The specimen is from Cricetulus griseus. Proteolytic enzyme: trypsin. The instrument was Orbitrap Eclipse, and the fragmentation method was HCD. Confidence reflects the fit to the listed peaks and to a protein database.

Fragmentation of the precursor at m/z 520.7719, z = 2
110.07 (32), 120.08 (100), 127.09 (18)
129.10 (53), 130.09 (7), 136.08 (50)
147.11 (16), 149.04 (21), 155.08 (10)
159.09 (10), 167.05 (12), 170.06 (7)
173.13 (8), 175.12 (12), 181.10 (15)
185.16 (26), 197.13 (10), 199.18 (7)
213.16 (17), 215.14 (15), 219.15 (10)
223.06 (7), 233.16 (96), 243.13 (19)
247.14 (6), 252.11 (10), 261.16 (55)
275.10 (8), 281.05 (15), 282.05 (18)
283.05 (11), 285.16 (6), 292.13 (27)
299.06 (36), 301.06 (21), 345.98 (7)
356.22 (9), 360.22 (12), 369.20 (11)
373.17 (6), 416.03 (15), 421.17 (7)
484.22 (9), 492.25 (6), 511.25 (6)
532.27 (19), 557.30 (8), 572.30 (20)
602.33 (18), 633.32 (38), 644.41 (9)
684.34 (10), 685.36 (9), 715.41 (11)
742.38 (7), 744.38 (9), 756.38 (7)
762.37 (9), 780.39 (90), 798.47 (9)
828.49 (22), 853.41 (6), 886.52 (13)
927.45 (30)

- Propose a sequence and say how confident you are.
  - IFFTGDVNK (secure, 99%)

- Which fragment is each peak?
  y1 147.11, y3 360.22, y5 532.27, y6 633.32, y8 927.45, b2 261.16, b7 780.39, y1-H2O 129.10, y1-NH3 130.09, b7-H2O 762.37, a2 233.16, int FTGD 421.17, immonium F 120.08

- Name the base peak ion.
  m/z 120.08 is immonium F: the immonium ion of phenylalanine.

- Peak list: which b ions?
  b2 and b7.

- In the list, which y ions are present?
  y1, y3, y5, y6 and y8.

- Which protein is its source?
  Mitochondrial adenyl nucleotide antiporter SLC25A24 (Slc25a24, A0A8C2MCZ0), residues 63 to 71; number of other genes with the same peptide: 1.